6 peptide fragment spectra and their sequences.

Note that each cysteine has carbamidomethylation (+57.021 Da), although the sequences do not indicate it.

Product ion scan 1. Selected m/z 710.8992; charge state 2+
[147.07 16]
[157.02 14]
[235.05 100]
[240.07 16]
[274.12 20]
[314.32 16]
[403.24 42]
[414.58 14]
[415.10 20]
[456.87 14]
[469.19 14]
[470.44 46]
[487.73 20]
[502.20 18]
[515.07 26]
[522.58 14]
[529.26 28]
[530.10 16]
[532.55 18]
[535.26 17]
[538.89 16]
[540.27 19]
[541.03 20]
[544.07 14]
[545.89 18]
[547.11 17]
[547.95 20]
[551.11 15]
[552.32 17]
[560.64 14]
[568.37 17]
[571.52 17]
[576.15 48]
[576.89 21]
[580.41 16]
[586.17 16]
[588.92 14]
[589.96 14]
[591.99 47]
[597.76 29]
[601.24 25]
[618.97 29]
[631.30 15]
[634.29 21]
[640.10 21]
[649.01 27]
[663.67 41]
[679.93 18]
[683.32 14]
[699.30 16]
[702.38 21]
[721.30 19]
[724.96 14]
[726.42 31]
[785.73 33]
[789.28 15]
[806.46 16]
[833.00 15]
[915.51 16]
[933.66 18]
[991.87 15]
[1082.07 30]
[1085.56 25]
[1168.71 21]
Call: HPTIGTNVVVGAGAK
Chance of being right: 99%
Close rivals: none
Calculated mass: 1419.7834 Da
Error: +0.3 ppm
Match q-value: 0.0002
Protein match: Serine acetyltransferase (Tery_4132, Q10X84)
Residues: 187-201
Peaks accounted for: 147.07 [y1], 235.05 [b2], 403.24 [y5], 502.20 [y6], 601.24 [y7], 683.32 [y8-NH3], 721.30 [b7], 915.51 [y10], 1085.56 [y12]

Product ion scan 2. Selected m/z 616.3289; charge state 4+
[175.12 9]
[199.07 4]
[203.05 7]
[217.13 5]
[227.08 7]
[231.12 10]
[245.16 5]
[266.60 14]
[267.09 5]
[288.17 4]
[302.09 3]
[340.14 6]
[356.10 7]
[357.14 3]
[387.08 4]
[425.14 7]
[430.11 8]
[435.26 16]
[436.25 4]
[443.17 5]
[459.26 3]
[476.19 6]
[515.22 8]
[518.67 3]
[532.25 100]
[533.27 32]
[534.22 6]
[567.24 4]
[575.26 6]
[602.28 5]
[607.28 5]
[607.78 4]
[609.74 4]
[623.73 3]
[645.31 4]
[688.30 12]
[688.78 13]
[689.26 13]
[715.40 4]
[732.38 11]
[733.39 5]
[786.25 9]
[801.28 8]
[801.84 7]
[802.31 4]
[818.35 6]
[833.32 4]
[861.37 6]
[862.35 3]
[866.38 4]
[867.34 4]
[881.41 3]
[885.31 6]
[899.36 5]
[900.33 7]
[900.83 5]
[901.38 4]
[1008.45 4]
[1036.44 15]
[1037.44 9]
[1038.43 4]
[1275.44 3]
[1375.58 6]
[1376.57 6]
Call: TEAQIDKLHPIEPEESLPFIR
Chance of being right: 99%
Close rivals: none
Calculated mass: 2461.2853 Da
Error: +0.5 ppm
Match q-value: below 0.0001
Protein match: Uroporphyrinogen decarboxylase (hemE, Q114U6)
Residues: 106-126
Peaks accounted for: 175.12 [y1], 203.05 [a2], 231.12 [b2], 266.60 [y4(2+)], 288.17 [y2], 302.09 [b3], 430.11 [b4], 435.26 [y3], 436.25 [y3 M+1], 515.22 [y4-NH3 or a5], 518.67 [b9(2+)], 532.25 [y4], 533.27 [y4 M+1], 567.24 [b10(2+)], 623.73 [b11(2+)], 645.31 [y5], 688.78 [b12(2+)], 732.38 [y6], 733.39 [y6 M+1], 786.25 [b7], 801.28 [b14(2+)], 861.37 [y7], 862.35 [y7 M+1], 881.41 [b8-H2O], 899.36 [b8], 1036.44 [b9], 1037.44 [b9 M+1], 1375.58 [b12], 1376.57 [b12 M+1]

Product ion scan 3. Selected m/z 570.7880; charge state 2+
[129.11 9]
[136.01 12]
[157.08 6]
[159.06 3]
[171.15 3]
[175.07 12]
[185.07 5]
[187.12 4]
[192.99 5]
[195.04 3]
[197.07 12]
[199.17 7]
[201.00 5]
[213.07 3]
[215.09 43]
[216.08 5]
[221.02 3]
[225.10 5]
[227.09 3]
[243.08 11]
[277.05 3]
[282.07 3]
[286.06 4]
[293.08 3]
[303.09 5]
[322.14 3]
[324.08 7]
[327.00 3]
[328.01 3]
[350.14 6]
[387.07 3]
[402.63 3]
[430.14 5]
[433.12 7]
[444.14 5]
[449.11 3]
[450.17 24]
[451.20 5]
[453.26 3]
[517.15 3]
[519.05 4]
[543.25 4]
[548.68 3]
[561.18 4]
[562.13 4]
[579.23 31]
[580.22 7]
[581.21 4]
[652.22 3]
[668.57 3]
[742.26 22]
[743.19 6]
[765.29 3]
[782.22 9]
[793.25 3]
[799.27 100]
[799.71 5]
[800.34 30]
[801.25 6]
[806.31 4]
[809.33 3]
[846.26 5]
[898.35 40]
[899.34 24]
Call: ELVGYEFQR
Chance of being right: 99%
Close rivals: none
Calculated mass: 1139.5611 Da
Error: +0.3 ppm
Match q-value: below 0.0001
Protein match: AAA+ ATPase domain-containing protein (Tery_4062, Q10XF0)
Residues: 207-215
Peaks accounted for: 136.01 [Y immonium], 157.08 [y1-H2O], 175.07 [y1], 215.09 [a2], 225.10 [b2-H2O], 243.08 [b2], 286.06 [y2-NH3], 303.09 [y2], 324.08 [b3-H2O], 433.12 [y3-NH3], 450.17 [y3], 451.20 [y3 M+1], 561.18 [y4-H2O], 579.23 [y4], 580.22 [y4 M+1], 742.26 [y5], 743.19 [y5 M+1], 782.22 [y6-NH3], 799.27 [y6], 898.35 [y7], 899.34 [y7 M+1]

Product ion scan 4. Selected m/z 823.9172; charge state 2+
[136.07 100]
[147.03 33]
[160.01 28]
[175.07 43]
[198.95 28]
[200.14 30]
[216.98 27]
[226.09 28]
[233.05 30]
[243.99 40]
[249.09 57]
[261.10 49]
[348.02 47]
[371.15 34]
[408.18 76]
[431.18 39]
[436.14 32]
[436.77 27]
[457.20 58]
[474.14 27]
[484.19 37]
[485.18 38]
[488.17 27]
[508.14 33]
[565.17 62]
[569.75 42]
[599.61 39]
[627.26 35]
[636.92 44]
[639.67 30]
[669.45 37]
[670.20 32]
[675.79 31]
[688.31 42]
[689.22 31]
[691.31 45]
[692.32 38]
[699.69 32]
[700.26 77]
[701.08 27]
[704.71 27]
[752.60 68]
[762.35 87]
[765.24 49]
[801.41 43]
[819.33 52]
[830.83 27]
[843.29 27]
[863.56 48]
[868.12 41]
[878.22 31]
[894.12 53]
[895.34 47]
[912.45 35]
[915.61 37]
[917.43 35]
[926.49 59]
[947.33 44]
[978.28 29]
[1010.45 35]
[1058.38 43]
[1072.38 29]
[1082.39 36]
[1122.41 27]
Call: QPYIASM[Oxidation]GIYVFNK
Chance of being right: 90%
Close rivals: none
Calculated mass: 1645.8174 Da
Error: +1.5 ppm
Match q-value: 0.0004
Protein match: Glucose-1-phosphate adenylyltransferase (Tery_4395, Q10WJ1)
Residues: 204-217
Peaks accounted for: 136.07 [Y immonium], 147.03 [y1], 226.09 [b2], 261.10 [y2], 371.15 [b3-H2O], 408.18 [y3], 474.14 [a4], 484.19 [b4-H2O], 670.20 [y5], 1122.41 [b10-H2O]

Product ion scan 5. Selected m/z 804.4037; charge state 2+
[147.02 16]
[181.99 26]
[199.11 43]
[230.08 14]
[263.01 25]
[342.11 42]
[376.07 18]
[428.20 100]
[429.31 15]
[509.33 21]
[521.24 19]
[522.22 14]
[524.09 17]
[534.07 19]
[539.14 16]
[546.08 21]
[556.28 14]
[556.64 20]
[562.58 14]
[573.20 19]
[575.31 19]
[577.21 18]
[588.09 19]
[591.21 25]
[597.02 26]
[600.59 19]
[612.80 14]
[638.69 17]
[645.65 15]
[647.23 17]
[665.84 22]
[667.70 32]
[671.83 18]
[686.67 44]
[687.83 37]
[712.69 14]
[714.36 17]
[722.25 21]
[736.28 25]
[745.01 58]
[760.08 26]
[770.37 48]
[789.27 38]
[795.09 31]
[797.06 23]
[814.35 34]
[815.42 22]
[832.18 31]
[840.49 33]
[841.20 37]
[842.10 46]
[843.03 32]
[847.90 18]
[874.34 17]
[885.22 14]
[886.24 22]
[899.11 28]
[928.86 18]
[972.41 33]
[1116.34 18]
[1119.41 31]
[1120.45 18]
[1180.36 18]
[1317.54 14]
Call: ILDM[Oxidation]FSAEEQPAIK
Chance of being right: 99%
Close rivals: none
Calculated mass: 1606.7913 Da
Error: +1.0 ppm
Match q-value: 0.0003
Protein match: Twitching motility protein (Tery_4672, Q10VT4)
Residues: 317-330
Peaks accounted for: 147.02 [y1], 199.11 [a2], 342.11 [b3], 428.20 [y4], 429.31 [y4 M+1], 556.28 [y5], 795.09 [prec-H2O(2+)], 814.35 [y7], 815.42 [y7 M+1], 972.41 [y9], 1119.41 [y10], 1120.45 [y10 M+1], 1180.36 [b10]

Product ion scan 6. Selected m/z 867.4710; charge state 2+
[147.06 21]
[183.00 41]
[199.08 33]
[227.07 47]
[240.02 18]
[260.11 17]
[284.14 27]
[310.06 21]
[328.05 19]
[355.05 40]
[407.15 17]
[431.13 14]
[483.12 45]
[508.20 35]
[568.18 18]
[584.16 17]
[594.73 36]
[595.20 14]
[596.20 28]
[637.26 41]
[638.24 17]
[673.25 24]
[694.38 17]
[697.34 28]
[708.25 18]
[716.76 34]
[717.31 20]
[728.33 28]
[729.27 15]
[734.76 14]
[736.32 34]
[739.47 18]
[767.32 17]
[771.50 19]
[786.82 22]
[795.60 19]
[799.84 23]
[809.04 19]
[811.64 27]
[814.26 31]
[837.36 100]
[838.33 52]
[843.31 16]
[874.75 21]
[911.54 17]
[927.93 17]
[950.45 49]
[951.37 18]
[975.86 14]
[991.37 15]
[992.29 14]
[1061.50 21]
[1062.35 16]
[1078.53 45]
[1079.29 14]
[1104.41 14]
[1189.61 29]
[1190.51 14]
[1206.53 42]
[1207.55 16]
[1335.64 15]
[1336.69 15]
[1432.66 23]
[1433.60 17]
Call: VTTPEQQITVETFIK
Chance of being right: 99%
Close rivals: none
Calculated mass: 1732.9247 Da
Error: +1.6 ppm
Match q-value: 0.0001
Protein match: Leucine--tRNA ligase (leuS, Q114V5)
Residues: 272-286
Peaks accounted for: 147.06 [y1], 183.00 [b2-H2O], 260.11 [y2], 284.14 [b3-H2O], 407.15 [y3], 508.20 [y4], 637.26 [y5], 716.76 [y12(2+)], 736.32 [y6], 767.32 [y13(2+) or b7-NH3], 837.36 [y7], 838.33 [y7 M+1], 950.45 [y8], 951.37 [y8 M+1], 1061.50 [y9-NH3], 1062.35 [y9-NH3 M+1], 1078.53 [y9], 1206.53 [y10], 1207.55 [y10 M+1], 1335.64 [y11], 1336.69 [y11 M+1], 1432.66 [y12], 1433.60 [y12 M+1]

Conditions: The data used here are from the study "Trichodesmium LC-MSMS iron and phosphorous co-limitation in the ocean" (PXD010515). Organism(s): Trichodesmium erythraeum IMS101. Sample conditions: strain: IMS101. The proteins had been digested by trypsin. Acquisition instrument: Orbitrap Fusion. Expect fragment mass errors of up to 0.5 m/z.